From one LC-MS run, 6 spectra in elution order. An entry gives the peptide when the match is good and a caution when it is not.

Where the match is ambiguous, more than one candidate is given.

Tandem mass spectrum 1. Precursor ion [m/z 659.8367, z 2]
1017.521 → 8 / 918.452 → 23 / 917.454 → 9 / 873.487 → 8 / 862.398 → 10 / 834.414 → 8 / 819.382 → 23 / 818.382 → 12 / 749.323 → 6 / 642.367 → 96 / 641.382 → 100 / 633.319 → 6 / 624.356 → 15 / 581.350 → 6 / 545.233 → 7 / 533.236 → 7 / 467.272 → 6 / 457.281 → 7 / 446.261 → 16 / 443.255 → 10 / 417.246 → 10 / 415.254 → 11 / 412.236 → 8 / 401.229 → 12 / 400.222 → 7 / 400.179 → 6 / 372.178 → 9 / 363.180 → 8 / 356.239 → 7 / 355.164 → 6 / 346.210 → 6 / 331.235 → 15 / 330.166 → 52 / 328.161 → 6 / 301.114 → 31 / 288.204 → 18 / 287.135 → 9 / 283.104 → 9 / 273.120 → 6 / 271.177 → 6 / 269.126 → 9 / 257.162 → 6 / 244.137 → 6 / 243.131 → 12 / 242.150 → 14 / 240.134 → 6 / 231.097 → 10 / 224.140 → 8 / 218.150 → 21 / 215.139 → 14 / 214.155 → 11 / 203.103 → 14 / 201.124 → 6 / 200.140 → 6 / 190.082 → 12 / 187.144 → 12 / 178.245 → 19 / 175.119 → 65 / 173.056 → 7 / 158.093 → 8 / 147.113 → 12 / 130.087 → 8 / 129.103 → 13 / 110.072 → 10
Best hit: TESQSLNNVAQK (uncertain, 50%); alternatively YRDEQGIPAAAK (outside chance, 15%)
Peak identities (first sequence): 129.10 = y1-18, 130.09 = y1-17, 147.11 = y1, 203.10 = a2, 231.10 = b2, 257.16 = y2-18, 346.21 = y3, 873.49 = y8

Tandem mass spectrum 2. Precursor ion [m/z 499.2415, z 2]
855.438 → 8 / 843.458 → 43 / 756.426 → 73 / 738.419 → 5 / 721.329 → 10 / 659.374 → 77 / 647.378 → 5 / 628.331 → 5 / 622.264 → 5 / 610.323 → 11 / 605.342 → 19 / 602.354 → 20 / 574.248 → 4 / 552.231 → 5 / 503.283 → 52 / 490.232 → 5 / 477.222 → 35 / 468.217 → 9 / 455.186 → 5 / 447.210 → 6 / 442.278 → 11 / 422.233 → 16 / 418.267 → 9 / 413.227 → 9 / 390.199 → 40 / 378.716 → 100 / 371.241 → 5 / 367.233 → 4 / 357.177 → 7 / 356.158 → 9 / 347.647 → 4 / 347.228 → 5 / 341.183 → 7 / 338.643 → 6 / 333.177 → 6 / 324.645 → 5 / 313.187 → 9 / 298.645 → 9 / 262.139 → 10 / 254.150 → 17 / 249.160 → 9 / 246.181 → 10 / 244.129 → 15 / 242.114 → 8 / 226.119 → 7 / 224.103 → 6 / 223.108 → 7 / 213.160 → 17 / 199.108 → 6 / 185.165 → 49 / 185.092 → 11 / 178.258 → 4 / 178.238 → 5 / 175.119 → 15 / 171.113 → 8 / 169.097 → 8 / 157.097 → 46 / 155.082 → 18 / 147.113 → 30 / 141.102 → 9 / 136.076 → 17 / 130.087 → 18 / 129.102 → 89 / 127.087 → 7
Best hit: YLVTDAC[+57.0215]R (uncertain, 50%)
Peak identities: 136.08 = imm Y, 175.12 = y1, 249.16 = a2, 490.23 = parent-18^2, 622.26 = y5, 721.33 = y6

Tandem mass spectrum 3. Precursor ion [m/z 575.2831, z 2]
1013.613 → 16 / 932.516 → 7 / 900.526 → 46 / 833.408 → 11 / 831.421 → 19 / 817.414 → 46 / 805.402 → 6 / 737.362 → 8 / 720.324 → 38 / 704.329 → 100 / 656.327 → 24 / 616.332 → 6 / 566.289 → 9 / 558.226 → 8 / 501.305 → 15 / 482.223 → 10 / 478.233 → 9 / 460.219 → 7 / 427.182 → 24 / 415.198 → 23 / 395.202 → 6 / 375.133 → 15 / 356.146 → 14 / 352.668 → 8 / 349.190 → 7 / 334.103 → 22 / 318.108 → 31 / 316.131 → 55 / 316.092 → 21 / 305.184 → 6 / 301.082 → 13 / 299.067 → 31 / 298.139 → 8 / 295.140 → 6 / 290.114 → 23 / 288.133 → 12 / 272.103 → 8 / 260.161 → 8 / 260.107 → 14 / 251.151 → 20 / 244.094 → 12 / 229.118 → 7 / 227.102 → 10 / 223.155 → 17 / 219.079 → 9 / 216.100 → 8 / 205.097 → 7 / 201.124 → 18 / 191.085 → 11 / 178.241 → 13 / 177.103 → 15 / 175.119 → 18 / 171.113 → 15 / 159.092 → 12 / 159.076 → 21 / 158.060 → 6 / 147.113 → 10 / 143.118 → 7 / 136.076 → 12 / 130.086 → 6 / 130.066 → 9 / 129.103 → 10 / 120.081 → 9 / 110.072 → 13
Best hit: unassigned

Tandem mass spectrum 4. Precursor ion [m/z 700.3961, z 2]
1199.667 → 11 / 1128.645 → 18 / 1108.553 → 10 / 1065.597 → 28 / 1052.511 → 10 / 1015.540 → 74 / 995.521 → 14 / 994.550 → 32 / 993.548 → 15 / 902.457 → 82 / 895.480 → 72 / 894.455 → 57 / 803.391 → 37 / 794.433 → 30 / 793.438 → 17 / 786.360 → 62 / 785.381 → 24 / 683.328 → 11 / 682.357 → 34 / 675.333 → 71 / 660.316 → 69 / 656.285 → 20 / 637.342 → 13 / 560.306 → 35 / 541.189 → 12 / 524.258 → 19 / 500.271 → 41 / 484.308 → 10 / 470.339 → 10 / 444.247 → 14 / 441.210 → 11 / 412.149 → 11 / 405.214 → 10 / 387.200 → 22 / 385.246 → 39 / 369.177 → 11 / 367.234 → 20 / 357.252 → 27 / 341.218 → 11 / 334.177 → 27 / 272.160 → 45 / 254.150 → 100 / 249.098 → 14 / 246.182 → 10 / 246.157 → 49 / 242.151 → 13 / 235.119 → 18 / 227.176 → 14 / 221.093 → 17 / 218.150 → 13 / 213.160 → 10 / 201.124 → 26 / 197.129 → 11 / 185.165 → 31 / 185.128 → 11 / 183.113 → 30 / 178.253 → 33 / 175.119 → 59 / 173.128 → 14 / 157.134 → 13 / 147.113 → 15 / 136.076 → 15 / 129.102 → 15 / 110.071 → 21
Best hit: not identified

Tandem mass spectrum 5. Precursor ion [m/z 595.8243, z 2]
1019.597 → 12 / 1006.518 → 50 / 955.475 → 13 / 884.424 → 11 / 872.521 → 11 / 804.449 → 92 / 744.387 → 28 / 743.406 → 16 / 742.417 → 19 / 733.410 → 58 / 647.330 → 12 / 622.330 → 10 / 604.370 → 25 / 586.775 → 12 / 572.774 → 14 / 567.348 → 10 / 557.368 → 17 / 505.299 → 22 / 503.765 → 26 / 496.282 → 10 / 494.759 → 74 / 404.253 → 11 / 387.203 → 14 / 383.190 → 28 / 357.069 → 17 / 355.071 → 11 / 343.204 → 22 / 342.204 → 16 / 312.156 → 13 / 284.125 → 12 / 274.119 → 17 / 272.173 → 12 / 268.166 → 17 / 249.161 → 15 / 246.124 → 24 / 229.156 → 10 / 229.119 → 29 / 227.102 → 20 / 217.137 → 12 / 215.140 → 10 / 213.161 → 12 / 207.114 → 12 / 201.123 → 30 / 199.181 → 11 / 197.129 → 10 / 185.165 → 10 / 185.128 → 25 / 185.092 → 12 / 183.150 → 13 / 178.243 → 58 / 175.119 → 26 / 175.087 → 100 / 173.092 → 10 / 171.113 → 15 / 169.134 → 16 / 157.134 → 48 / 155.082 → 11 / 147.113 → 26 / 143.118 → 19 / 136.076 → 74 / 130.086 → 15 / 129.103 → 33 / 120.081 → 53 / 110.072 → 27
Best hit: unknown

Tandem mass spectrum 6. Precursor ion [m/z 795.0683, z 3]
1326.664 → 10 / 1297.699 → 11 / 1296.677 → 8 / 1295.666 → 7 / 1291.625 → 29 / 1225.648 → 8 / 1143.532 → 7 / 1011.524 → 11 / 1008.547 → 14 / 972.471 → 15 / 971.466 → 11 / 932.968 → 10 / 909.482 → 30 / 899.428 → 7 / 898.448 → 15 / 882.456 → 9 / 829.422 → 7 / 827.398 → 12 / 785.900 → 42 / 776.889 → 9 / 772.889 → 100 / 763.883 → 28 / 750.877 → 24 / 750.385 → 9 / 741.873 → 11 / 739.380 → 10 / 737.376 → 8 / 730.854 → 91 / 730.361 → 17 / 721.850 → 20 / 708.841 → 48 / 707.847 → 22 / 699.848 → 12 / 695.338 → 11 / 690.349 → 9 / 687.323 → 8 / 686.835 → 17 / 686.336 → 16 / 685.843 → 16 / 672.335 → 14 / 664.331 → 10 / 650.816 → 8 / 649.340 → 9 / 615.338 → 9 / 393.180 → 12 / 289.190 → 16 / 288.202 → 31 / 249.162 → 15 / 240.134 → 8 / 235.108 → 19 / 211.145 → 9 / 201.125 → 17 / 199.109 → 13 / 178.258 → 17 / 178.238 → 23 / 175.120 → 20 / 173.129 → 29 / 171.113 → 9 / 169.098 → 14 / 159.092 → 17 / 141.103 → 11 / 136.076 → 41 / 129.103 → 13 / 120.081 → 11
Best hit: SIYLTNYTTTDVLAHGTEDIR (probable, 90%)
Formula: C104H163N27O37; Cleavages seen: 8 of 20
Peak identities: 136.08 = imm Y, 173.13 = a2, 175.12 = y1, 201.13 = b2, 288.20 = y2, 672.34 = y6-18, 690.35 = y6, 827.40 = y7, 898.45 = y8, 1011.52 = y9, 1326.66 = y12

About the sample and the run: Species sampled: Moorella thermoacetica ATCC 39073. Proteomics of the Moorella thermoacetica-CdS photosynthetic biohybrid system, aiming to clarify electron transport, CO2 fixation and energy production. Proteins were subjected to digestion with trypsin. Instrument used: Orbitrap Fusion Lumos. Fragmentation used: HCD.